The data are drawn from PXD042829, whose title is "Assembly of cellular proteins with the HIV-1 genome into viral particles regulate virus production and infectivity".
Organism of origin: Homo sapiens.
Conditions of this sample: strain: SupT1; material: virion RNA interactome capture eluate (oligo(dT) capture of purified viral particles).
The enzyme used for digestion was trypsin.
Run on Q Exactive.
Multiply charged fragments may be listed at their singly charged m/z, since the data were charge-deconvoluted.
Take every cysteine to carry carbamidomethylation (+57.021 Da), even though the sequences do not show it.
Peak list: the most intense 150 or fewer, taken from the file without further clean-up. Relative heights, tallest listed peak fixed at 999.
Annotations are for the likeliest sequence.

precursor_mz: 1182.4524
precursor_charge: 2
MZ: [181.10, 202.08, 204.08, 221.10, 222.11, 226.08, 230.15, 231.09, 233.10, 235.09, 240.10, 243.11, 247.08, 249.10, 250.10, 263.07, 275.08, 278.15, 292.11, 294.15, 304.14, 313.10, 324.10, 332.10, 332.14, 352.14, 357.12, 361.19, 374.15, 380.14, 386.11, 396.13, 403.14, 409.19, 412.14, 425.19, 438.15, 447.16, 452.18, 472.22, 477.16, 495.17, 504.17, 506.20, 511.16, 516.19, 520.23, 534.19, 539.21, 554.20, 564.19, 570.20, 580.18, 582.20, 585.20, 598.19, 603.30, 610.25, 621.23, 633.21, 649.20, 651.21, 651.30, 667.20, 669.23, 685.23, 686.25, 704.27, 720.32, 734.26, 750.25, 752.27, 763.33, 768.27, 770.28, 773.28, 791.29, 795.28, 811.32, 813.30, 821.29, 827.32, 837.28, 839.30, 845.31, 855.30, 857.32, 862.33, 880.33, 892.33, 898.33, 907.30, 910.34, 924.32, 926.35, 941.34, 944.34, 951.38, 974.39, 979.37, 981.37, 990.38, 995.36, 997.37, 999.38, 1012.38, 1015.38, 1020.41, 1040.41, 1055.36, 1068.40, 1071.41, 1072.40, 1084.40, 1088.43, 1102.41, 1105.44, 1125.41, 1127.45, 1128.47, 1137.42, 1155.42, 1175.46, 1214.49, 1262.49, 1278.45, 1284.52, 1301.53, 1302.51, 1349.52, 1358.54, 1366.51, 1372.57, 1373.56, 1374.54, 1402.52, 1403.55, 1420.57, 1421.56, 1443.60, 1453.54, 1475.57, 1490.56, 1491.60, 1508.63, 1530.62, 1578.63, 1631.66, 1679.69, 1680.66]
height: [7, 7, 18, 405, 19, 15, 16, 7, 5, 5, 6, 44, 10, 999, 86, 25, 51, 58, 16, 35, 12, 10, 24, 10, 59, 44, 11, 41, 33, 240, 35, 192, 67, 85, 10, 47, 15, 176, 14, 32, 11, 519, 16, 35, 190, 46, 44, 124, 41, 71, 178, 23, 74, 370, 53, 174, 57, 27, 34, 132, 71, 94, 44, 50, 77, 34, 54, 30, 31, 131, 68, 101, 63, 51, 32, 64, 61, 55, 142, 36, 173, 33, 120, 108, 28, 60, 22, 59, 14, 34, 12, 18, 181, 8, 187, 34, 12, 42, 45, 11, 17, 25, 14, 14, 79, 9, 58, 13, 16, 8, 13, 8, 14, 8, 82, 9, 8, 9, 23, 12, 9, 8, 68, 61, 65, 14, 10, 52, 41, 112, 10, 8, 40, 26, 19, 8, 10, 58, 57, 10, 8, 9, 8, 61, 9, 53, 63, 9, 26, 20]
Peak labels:
278.15 y2 +MK
409.19 y3 +M
651.30 y5 +NQ
811.32 y6 +C
974.39 y7 +Y
1088.43 y8 +N
1175.46 y9 +S
1262.49 y10 +S
1349.52 y11 +S
1420.57 y12 +A
1491.60 y13 +A
1578.63 y14 +S
1679.69 y15 +T
249.10 b2 +[Gln->pyro-Glu]-QH
396.13 b3 +M[Oxidation]
511.16 b4 +D
598.19 b5 +S
685.23 b6 +S
944.34 b9 +TSA
1015.38 b10 +A
1102.41 b11 +S
857.32 b16^2
520.23 y4-NH3
1071.41 y8-NH3
1403.55 y12-NH3
231.09 b2-H2O
332.14 b3-CH4SO
447.16 b4-CH4SO
534.19 b5-CH4SO
580.18 b5-H2O
621.23 b6-CH4SO
667.20 b6-H2O
768.27 b7-H2O
855.30 b8-H2O
926.35 b9-H2O
951.38 b10-CH4SO
997.37 b10-H2O
1084.40 b11-H2O
221.10 a2
570.20 a5
202.08 SN internal
243.11 NQ internal
263.07 M[Oxidation]D internal
275.08 CN internal
324.10 YC internal
374.15 NQM internal
403.14 CNQ internal
438.15 NYC internal
452.18 SSNY internal
222.11 a2 iso1
250.10 b2 iso1
Call: [Gln->pyro-Glu]-QHM[Oxidation]DSSTSAASSSNYCNQMMK
Assignment confidence: 99%
Formula: C91H142N28O38S4
Calculated mass: 2362.8923 Da
Mass error: -0.9 ppm
Share of listed intensity explained: 48%
Protein match: Ribonuclease pancreatic (RNASE1, P61823)
Neutral mass: 2362.890 Da
Residues the ladder does not order: Q1-H2, N17-Q18, M20-K21